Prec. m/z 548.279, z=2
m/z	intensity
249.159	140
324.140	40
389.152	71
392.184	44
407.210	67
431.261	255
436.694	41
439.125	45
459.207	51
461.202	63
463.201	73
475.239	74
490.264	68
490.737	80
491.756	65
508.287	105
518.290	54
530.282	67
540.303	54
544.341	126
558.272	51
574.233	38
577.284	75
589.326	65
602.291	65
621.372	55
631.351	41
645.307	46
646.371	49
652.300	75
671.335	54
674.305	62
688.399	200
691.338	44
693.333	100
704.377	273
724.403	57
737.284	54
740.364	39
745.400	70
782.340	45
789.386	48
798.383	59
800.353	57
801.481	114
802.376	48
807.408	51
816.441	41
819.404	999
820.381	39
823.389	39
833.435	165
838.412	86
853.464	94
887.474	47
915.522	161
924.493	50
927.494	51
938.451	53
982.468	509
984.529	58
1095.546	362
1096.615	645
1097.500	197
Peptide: LYDC(+57.02)IGQVK (prob. 0.99)
Theoretical neutral mass: 1094.5430 Da; Precursor neutral mass: 1094.543 Da; Order taken from the database: G6-K9
Ions assigned: 431.261 -> y4; 544.341 -> y5 +I; 704.377 -> y6 +C(+57.02); 819.404 -> y7 +D; 982.468 -> y8 +Y; 392.184 -> b3 +LYD; 802.376 -> y7-NH3; 249.159 -> a2; 1095.546 -> precursor; 389.152 -> internal-DC(+57.02)I

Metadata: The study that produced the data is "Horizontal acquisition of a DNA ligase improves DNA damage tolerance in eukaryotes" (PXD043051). Source organism: Adineta vaga. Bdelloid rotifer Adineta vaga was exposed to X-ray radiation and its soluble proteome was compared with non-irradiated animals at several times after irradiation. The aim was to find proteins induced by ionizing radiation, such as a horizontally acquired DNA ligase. Sample details: material: whole animal soluble protein extract. Proteins were digested with trypsin. Spectra from timsTOF Pro.